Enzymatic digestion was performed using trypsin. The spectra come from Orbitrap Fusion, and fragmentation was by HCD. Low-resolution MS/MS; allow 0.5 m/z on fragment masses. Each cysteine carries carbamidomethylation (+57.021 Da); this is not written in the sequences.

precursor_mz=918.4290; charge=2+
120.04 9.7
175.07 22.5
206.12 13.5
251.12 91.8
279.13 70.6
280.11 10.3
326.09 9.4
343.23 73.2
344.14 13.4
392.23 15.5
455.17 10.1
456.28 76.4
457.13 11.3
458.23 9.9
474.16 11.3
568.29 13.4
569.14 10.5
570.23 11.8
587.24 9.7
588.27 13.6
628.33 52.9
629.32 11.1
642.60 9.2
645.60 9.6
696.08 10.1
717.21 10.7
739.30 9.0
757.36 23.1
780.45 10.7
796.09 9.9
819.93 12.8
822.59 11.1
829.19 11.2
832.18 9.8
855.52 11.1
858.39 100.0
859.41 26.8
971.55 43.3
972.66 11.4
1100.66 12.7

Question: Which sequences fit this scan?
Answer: MFLNDDEITEGDLPAR (0.99)

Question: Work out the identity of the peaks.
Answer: 175.07 [y1], 343.23 [y3], 456.28 [y4], 628.33 [y6], 757.36 [y7], 858.39 [y8], 971.55 [y9], 1100.66 [y10], 279.13 [b2], 392.23 [b3], 739.30 [y7-H2O], 251.12 [a2], 120.04 [imm F], 457.13 [y4 13C], 629.32 [y6 13C], 859.41 [y8 13C], 972.66 [y9 13C]

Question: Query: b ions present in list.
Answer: b2 and b3.

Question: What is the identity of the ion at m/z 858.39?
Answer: The peak at m/z 858.39 belongs to y8, i.e. the last 8 residues (TEGDLPAR), charge 1+.

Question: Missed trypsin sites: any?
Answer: Missed sites: 0.